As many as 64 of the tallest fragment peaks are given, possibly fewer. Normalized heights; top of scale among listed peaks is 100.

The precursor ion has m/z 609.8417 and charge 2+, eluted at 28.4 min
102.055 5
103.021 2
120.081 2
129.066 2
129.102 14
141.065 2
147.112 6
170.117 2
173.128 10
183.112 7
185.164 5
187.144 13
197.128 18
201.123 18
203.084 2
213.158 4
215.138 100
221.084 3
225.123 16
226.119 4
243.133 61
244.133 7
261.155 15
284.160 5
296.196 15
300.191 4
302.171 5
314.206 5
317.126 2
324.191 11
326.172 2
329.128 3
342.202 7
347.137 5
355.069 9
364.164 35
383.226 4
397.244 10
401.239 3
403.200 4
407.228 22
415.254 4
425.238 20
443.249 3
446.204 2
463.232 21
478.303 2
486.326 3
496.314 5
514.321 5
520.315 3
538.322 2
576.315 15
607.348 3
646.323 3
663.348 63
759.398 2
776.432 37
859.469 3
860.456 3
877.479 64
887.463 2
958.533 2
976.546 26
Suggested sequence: ELVTLSLVCNK [99%]
PTMs: none
Monoisotopic mass: 1217.6690 Da
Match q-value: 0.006
Species: Saccharomyces cerevisiae
Measured neutral mass: 1217.669 Da
Order not fixed by the main ion series: E1-L2
Assignments:
m/z 102.06: a1
m/z 129.10: y1-H2O
m/z 147.11: y1
m/z 173.13: internal VT-CO
m/z 183.11: internal VT-H2O
m/z 185.16: internal LV-CO
m/z 201.12: internal VT
m/z 203.08: internal VC
m/z 213.16: internal LV
m/z 215.14: a2
m/z 225.12: b2-H2O
m/z 243.13: b2
m/z 261.16: y2
m/z 284.16: internal TLS-H2O
m/z 300.19: internal SLV
m/z 302.17: internal TLS
m/z 314.21: a3
m/z 317.13: internal VCN
m/z 324.19: b3-H2O
m/z 342.20: b3
m/z 347.14: y3-NH3
m/z 364.16: y3
m/z 401.24: internal VTLS
m/z 403.20: internal SLVC
m/z 415.25: a4
m/z 425.24: b4-H2O
m/z 443.25: b4
m/z 446.20: y4-NH3
m/z 463.23: y4
m/z 538.32: b5-H2O
m/z 576.32: y5
m/z 646.32: y6-NH3
m/z 663.35: y6
m/z 759.40: y7-NH3
m/z 776.43: y7
m/z 859.47: y8-H2O
m/z 860.46: y8-NH3
m/z 877.48: y8
m/z 958.53: b9
m/z 976.55: y9

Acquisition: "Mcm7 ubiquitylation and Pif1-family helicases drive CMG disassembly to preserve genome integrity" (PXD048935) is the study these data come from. Organism: Saccharomyces cerevisiae. Sample conditions: strain: W303 background; material: cell extract immunoprecipitate; time: mid S-phase; extract: IgG immunoprecipitation, gel lane cut into 40 slices. For digestion, trypsin was used. The peptides were measured on Orbitrap Exploris 480.